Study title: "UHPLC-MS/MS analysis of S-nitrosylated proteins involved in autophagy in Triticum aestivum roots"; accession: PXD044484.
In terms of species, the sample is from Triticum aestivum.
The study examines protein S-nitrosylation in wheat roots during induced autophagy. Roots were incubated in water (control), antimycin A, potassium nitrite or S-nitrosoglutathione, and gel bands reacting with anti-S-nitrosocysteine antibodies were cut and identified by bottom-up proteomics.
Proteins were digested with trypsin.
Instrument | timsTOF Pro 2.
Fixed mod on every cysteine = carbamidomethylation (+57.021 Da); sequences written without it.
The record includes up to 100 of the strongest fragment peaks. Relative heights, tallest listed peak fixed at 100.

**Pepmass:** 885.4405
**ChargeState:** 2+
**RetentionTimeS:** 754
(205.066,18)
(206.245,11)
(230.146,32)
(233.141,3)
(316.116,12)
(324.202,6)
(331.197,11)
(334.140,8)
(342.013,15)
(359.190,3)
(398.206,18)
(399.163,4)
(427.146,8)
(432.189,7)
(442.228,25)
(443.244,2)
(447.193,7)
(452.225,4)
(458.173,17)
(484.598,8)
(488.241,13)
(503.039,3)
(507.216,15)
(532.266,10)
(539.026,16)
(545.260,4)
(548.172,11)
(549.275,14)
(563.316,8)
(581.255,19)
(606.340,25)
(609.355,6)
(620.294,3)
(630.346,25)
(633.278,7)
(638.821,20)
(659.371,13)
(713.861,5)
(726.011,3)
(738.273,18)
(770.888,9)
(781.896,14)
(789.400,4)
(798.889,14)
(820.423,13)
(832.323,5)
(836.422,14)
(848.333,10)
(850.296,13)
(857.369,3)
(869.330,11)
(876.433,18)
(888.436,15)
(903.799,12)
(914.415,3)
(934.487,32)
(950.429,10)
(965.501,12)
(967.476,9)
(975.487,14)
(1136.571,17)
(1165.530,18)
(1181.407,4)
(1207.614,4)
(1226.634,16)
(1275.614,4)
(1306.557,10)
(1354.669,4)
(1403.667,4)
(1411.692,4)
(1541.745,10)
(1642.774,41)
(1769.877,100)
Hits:
  KTEGELFETEKETTK (fairly confident)
Calculated mass: 1768.8731 Da; Precursor error: -3.7 ppm; Backbone bonds with an ion: 6 of 14; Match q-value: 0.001
What each peak is: 606.340 [y5], 836.422 [y7], 1354.669 [y11], 1411.692 [y12], 230.146 [b2], 359.190 [b3], 545.260 [b5], 1207.614 [y10-H2O], 398.206 [b4-H2O], 1275.614 [b11-NH3], 1403.667 [b12-H2O], 331.197 [a3], 876.433 [precursor-H2O++], 1769.877 [precursor]